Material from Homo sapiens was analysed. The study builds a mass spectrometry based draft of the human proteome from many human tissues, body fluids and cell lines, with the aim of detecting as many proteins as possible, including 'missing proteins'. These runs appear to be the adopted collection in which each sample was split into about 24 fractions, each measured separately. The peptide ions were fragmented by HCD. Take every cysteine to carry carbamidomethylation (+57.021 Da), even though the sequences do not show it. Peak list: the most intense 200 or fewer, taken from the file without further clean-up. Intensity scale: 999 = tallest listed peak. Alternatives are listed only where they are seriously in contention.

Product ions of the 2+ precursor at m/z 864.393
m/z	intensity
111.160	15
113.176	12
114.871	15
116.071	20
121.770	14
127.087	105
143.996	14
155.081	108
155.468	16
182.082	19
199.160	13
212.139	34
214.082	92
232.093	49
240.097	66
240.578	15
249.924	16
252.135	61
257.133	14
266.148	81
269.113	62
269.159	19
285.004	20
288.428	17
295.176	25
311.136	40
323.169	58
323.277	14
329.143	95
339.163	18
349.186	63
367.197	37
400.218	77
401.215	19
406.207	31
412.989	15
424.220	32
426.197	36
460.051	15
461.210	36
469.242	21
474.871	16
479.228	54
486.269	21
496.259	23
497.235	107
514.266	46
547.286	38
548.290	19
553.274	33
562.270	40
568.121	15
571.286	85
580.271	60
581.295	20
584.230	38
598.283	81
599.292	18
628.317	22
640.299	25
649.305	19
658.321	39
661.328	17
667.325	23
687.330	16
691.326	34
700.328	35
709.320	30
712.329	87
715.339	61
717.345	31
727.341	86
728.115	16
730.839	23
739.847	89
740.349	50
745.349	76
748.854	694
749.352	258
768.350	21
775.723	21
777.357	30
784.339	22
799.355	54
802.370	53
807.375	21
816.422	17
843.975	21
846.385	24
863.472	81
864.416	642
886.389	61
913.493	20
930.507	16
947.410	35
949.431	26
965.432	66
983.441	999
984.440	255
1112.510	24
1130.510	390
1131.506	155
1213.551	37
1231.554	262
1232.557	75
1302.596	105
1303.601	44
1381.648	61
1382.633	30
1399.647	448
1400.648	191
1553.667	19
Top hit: SSGPPATFPSSKGGGGSSY (confident, 99%)
Chemical formula: C74H110N20O28 | Theoretical neutral mass: 1726.7798 Da | Matched intensity: 73% | Source protein: 2-oxoglutarate dehydrogenase-like, mitochondrial (OGDHL, Q9ULD0) | Residues: 33-51
Identified fragments: int. GP-CO at 127.087, int. GP at 155.081, y1 at 182.082, b3-H2O at 214.082, b3 at 232.093, int. GPP at 252.135, int. PPA at 266.148, y2 at 269.113, b4-H2O at 311.136, int. GPPA at 323.169, b4 at 329.143, int. PPAT at 367.197, int. PSSK at 400.218, b5 at 426.197, a6 at 469.242, b6-H2O at 479.228, b6 at 497.235, int. PPATF at 514.266, b7-H2O at 580.271, y7 at 584.230, b7 at 598.283, b15-H2O++ at 649.305, b15++ at 658.321, y15-H2O++ at 691.326, y15++ at 700.328, y8 at 712.329, b8-H2O at 727.341, y16-H2O++ at 739.847, y16-H2O++ 13C at 740.349, b8 at 745.349, y16++ at 748.854, y16++ 13C at 749.352, y17++ at 777.357, y9 at 799.355, y10 at 886.389, y11-H2O at 965.432, y11 at 983.441, y11 13C at 984.440, y12 at 1130.510, y12 13C at 1131.506, y13-H2O at 1213.551, y13 at 1231.554, y13 13C at 1232.557, y14 at 1302.596, y14 13C at 1303.601, y15-H2O at 1381.648, y15-NH3 at 1382.633, y15 at 1399.647, y15 13C at 1400.648